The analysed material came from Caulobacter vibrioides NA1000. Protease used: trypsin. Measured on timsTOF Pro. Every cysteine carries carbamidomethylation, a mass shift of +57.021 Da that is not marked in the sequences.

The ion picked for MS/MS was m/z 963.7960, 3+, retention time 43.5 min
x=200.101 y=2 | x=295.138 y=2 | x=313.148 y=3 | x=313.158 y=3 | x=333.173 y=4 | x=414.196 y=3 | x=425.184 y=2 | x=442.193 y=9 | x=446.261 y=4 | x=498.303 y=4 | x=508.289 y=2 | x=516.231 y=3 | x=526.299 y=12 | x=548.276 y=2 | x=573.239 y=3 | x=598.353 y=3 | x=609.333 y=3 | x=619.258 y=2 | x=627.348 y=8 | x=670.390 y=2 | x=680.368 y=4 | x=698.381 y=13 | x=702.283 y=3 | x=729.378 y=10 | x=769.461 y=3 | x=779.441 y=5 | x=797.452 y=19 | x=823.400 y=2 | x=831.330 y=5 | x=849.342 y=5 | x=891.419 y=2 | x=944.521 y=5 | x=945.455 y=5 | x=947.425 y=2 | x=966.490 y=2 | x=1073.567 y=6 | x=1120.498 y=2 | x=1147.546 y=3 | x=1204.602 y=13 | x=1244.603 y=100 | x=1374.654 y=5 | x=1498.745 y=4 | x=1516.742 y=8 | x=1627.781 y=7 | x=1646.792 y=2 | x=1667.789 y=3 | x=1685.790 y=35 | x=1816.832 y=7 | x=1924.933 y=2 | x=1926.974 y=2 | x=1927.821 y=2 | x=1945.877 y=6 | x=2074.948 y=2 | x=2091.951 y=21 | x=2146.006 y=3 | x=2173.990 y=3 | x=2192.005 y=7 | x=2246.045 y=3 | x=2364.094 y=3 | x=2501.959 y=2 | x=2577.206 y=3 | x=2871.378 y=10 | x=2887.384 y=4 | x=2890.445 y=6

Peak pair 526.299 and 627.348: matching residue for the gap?
That is a gap of 101.049, so it matches threonine (T) (residue mass 101.048).

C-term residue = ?
It is lysine (K).

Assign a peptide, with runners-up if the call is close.
GAALGGVTAVFEMPNTEPTTTDPDALADK, probability 0.99

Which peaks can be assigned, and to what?
1244.60 y(12)
1685.79 y(16)
797.45 b(10)
698.38 b(9)
1204.60 b(13)
526.30 b(7)
729.38 y(7)
442.19 internal PNTE
1516.74 b(16)
627.35 b(8)
1627.78 b(17)-H2O
1816.83 y(17)
2192.01 y(20)
1945.88 y(18)
1073.57 b(12)
779.44 b(10)-H2O
944.52 b(11)
945.46 y(9)
1498.75 b(16)-H2O
680.37 b(9)-H2O
446.26 y(4)
498.30 a(7)
333.17 y(3)
769.46 a(10)
2577.21 y(25)
1667.79 y(16)-H2O
1147.55 y(11)
609.33 b(8)-H2O
414.20 y(8)-NH3 2+
2173.99 y(20)-H2O
313.15 internal PNT
516.23 internal PTTTD
2364.09 y(22)
295.14 internal PNT-H2O
670.39 a(9)
2074.95 y(19)-H2O
200.10 b(3)
508.29 b(7)-H2O

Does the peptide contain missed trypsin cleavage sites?
No, none.

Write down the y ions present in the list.
y3, y4, y7, y9, y11, y12, y16, y17, y18, y20, y22 and y25.

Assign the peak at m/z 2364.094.
m/z 2364.094 = y(22); the last 22 residues (TAVFEMPNTEPTTTDPDALADK), charge 1+.

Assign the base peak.
That peak, m/z 1244.603, is y(12): the last 12 residues (PTTTDPDALADK), charge 1+.